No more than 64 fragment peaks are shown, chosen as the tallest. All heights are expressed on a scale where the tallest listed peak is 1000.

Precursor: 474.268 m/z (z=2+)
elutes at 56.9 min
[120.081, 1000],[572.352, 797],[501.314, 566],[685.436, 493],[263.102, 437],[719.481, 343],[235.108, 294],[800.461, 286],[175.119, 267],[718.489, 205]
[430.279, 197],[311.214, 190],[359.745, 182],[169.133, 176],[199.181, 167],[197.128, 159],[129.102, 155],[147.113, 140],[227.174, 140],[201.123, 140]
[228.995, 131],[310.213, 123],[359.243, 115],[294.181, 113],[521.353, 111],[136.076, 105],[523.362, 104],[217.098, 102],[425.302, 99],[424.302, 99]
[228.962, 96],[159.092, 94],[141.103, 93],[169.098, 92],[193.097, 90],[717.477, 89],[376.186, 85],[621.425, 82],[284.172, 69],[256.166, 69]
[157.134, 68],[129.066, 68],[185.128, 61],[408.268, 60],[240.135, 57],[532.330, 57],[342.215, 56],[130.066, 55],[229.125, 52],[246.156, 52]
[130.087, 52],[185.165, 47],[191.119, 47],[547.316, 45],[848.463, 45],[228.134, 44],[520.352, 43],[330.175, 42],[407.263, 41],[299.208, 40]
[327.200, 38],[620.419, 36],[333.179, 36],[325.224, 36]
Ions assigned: 120.081 -> imm F; 572.352 -> y6; 501.314 -> y5; 685.436 -> y7; 263.102 -> b2; 235.108 -> a2; 800.461 -> y8; 175.119 -> y1; 430.279 -> y4; 359.243 -> y3; 376.186 -> b3; 256.166 -> internal LAA; 157.134 -> internal LA-CO; 185.128 -> internal LA; 342.215 -> y3-NH3; 246.156 -> y2; 327.200 -> internal LAAA
Match: FDLAAALAR - confident
Modified residues: none | Chemical formula: C43H70N12O12 | Calculated mass: 946.5236 Da | Share of listed intensity explained: 52% | Precursor neutral mass: 946.521 Da

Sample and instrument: The sample: organism: Metallosphaera javensis; material: whole cells; treatment: none (host monoculture). Digest: trypsin. Instrument: Orbitrap Exploris 480, HCD.